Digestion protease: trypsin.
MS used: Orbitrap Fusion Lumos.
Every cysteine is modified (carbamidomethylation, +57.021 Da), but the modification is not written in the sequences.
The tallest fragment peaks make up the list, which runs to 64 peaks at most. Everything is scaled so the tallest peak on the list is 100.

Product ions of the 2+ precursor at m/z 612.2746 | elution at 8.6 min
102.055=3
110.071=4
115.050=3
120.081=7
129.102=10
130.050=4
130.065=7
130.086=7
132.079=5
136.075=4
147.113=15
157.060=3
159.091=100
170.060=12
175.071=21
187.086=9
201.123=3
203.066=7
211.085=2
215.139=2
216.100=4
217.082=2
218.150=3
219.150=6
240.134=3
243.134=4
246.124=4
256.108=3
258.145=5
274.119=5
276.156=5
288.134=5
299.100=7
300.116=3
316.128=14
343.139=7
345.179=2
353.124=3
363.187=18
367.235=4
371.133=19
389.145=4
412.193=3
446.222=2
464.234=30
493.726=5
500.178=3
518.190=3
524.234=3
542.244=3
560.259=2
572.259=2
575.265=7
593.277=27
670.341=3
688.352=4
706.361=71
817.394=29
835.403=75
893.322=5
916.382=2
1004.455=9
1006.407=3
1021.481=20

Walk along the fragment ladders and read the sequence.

The precursor ion at m/z 612.2746 carries charge 2+, so its neutral mass is 1222.535 Da.

y ladder, read from the C-terminal end, beginning with water plus a proton (19.018):
y1 147.113: +128.095 = K
y2 276.156: +129.043 = E
y3 363.187: +87.031 = S
y4 464.234: +101.047 = T
y5 593.277: +129.043 = E
y6 706.361: +113.084 = L/I
y7 835.403: +129.042 = E
y8 1021.481: +186.078 = W
From the last y ion to the intact peptide (MH+): 202.06 = a gap that may be A + M, or D + S (this step gives no order)

b series read N-terminus first; origin at a proton (1.007):
b2 203.066: +202.059 = a gap that may be A + M, or D + S (this step gives no order)
b3 389.145: +186.079 = W
b4 518.190: +129.045 = E

Result: [202.059 Da]WELETSEK, incomplete where a mass is shown. L = Leu or Ile.

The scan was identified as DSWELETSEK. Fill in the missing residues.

Gap 202.059 -> DS (202.059)
Peptide mass: 1222.535 Da (calculated).

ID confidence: high, 99%
Fragment assignments: imm E 102.055 | y1-H2O 129.102 | y1-NH3 130.086 | y1 147.113 | imm W 159.091 | a2 175.071 | b2 203.066 | int. EL-CO 215.139 | int. SE 217.082 | int. EL 243.134 | int. SW-CO 246.124 | int. SW-H2O 256.108 | y2-H2O 258.145 | int. SW 274.119 | y2 276.156 | y5-H2O 2+ 288.134 | int. WE 316.128 | y3-H2O 345.179 | y3 363.187 | b3-H2O 371.133 | b3 389.145 | y4-H2O 446.222 | y4 464.234 | b4-H2O 500.178 | b4 518.190 | y5-H2O 575.265 | y5 593.277 | y6-H2O 688.352 | y6 706.361 | y7-H2O 817.394 | y7 835.403 | y8-NH3 1004.455 | y8 1021.481